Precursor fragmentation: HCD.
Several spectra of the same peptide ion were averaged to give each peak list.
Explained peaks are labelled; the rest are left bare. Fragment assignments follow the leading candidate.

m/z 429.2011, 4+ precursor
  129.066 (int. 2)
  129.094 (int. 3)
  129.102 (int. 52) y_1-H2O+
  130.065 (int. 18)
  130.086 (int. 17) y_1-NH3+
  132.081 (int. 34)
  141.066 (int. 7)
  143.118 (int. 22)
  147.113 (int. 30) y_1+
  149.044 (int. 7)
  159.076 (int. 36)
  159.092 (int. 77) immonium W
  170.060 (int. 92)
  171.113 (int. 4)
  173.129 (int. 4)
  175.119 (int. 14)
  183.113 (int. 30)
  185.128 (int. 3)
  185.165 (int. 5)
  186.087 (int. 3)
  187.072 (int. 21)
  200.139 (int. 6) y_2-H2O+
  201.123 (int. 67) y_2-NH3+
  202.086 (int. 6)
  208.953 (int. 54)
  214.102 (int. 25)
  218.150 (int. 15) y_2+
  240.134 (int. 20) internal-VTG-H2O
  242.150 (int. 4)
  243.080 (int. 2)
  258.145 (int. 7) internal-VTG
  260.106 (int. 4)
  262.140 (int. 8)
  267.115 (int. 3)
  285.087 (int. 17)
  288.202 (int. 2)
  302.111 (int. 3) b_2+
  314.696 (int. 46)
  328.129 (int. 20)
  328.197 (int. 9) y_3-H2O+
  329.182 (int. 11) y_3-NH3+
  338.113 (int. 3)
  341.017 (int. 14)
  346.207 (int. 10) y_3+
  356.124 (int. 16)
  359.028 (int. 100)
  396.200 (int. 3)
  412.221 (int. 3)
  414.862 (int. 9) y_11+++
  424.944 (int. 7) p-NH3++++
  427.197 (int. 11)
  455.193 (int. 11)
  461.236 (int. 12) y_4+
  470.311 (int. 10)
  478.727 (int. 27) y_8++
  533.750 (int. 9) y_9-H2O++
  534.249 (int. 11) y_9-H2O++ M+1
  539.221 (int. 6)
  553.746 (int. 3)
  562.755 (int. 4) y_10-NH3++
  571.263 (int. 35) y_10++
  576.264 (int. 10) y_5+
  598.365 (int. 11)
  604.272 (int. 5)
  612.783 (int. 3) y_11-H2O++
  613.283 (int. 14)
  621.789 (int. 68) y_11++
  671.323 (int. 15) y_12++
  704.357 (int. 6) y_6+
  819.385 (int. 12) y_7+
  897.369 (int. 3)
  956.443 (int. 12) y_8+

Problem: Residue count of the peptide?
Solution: It has 15 residues.

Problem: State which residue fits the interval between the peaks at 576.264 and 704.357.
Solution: The difference is 128.093, which corresponds to lysine (K), residue mass 128.095.

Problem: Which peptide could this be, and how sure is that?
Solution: WDAVTGQHDKDDQAK 99%

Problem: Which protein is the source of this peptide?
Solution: Potassium binding protein Kbp (kbp, P0ADE6), residues 15 to 29.

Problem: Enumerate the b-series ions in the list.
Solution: b2.